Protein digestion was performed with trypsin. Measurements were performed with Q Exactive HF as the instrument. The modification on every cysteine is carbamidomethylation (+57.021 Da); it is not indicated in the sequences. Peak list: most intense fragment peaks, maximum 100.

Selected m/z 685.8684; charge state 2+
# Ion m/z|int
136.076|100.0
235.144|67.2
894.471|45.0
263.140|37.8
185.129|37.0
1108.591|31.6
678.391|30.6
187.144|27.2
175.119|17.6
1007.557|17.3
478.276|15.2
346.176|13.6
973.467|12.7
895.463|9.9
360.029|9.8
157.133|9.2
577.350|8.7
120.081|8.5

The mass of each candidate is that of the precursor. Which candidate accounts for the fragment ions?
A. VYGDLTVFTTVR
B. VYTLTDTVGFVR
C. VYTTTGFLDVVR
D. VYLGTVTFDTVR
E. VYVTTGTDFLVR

B: VYTLTDTVGFVR. Matched b and y ions by option: 4 for A, 8 for B, 4 for C, 3 for D and 3 for E.

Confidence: almost certain
Explained peaks:
* 175.119 = y1
* 478.276 = y4
* 577.350 = y5
* 678.391 = y6
* 894.471 = y8
* 1007.557 = y9
* 1108.591 = y10
* 263.140 = b2
* 346.176 = b3-H2O
* 235.144 = a2
* 120.081 = immonium F
* 136.076 = immonium Y